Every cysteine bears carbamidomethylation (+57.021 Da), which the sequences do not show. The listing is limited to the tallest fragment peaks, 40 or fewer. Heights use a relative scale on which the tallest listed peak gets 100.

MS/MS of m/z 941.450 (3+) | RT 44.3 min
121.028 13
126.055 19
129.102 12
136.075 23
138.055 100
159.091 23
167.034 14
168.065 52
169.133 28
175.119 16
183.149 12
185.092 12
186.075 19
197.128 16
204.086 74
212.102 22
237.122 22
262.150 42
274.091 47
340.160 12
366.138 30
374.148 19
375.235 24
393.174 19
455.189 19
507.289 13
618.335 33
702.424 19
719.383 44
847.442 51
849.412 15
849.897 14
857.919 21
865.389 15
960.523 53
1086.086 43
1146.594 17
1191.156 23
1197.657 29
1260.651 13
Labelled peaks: 175.119 = y1, 262.150 = y2, 375.235 = y3, 618.335 = y5, 719.383 = y6, 847.442 = y7, 960.523 = y8, 1146.594 = y9, 1260.651 = y10, 857.919 = y14 2+, 393.174 = b3, 865.389 = b7, 849.412 = y14-NH3 2+, 237.122 = a2, 340.160 = internal-PNQ, 374.148 = internal-VCN, 455.189 = internal-PNQD, 136.075 = imm(Y), 159.091 = imm(W)
Best match: TYQVCNVLEPNQDNWLQTGWISR selected as M+1
How sure: fairly confident
Chemical formula: C124H185N35O39S
Theoretical neutral mass: 2820.3290 Da
Bond coverage: 12 of 22
Precursor neutral mass: 2821.328 Da (M+1 peak)
Order not fixed by the main ion series: T1-Q3, V4-V7, L8-E9, P10-D13, G19-W20

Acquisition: Sample: Homo sapiens. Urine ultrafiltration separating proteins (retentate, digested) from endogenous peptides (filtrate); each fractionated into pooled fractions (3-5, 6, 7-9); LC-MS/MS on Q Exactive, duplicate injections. Sample details: material: urine; clinical group: healthy; extract: protein fraction (ultrafiltration retentate, digested); fraction: fraction 3-5; method: LC-MS/MS, Q Exactive. MS2 fragmentation method: HCD.